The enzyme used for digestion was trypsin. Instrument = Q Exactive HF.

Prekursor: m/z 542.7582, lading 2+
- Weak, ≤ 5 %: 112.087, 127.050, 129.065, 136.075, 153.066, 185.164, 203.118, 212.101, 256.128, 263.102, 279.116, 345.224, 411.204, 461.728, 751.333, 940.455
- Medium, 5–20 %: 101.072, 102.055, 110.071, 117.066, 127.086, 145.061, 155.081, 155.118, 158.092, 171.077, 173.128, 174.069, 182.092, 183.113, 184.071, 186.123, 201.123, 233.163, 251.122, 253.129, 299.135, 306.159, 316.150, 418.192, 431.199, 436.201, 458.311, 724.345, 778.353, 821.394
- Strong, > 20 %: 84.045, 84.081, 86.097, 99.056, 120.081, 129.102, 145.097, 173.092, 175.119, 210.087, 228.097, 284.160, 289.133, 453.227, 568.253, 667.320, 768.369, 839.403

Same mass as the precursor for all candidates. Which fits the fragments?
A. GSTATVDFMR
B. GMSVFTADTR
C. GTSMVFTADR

Which one? A, GSTATVDFMR. Matched fragment ions of the b and y series: 10 for A, 1 for B and 3 for C.

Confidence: confident
Annotated peaks: 112.087: Imm-R-NH3; 117.066: a2; 120.081: Imm-F; 127.050: b2-H2O; 145.061: b2; 145.097: TA-CO internal; 155.081: TA-H2O internal; 158.092: y1-NH3; 173.092: TA internal; 173.128: TV-CO internal; 175.119: y1; 183.113: TV-H2O internal; 201.123: TV internal; 228.097: b3-H2O; 251.122: FM-CO internal; 263.102: DF internal; 279.116: FM internal; 289.133: y2-NH3; 299.135: b4-H2O; 306.159: y2; 316.150: TVD internal; 411.204: y7-H2O²⁺; 418.192: b5; 436.201: y3-NH3; 453.227: y3; 461.728: y8-H2O²⁺; 568.253: y4; 667.320: y5; 768.369: y6; 821.394: y7-H2O; 839.403: y7; 940.455: y8